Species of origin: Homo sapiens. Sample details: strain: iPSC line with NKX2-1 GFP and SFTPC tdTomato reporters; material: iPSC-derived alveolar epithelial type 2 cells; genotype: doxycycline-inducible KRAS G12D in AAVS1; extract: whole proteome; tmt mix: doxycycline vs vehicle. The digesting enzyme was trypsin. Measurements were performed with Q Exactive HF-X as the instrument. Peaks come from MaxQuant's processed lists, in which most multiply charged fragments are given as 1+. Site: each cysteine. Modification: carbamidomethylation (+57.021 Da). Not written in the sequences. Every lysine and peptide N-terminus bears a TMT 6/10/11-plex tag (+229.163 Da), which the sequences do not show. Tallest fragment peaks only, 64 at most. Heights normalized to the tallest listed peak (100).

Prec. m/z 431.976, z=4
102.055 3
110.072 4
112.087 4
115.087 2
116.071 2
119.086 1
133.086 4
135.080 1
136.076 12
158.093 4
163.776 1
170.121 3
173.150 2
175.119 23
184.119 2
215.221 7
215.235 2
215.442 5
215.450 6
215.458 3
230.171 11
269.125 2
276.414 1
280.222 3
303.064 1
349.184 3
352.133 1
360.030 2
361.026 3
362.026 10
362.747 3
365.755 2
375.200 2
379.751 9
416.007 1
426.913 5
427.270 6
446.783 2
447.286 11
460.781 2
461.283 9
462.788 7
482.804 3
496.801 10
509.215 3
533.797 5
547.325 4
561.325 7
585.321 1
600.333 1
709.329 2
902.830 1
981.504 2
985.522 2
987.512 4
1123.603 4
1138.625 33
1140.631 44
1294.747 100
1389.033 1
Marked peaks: 175.119 [y1], 136.076 [Imm-Y], 230.171 [cleaved tag], 462.788 [b4++], 427.270 [b3++], 112.087 [Imm-R-NH3], 110.072 [Imm-H], 158.093 [y1-NH3], 349.184 [y3], 102.055 [Imm-E], 362.747 [b2++], 509.215 [y4], 184.119 [b1++], 600.333 [b6-NH3++]
Top hit: HKEAYECSSR - 99%
Formula: C67[13C]8H119N19[15N]2O23S; Matched intensity: 20%; Bond coverage: 7 of 9; From protein: Zinc finger CCCH domain-containing protein 7B (ZC3H7B, Q9UGR2); Species: Homo sapiens; Order taken from the database: Y5-E6